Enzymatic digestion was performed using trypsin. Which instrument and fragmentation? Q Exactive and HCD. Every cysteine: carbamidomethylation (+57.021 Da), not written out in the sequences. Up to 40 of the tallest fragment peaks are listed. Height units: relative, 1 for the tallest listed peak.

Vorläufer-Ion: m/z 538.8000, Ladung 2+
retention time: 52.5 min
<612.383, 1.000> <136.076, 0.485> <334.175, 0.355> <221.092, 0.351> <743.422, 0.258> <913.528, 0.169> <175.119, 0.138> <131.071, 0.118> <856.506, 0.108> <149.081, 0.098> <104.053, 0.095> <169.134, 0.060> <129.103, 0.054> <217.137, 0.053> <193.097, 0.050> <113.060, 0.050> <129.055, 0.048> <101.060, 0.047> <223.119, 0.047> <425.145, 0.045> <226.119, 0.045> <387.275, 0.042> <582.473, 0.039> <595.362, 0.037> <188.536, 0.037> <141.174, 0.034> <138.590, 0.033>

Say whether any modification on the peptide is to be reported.
No.

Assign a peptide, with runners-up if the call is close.
YGLMPQVLR
Confidence: 0.99

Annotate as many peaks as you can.
104.053 -> M immonium; 136.076 -> Y immonium; 175.119 -> y1; 193.097 -> a2; 221.092 -> b2; 226.119 -> internal-PQ; 334.175 -> b3; 387.275 -> y3; 595.362 -> y5-NH3; 612.383 -> y5; 743.422 -> y6; 856.506 -> y7; 913.528 -> y8

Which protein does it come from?
Stabilin-2 (STAB2, Q8WWQ8), residues 1652 to 1660.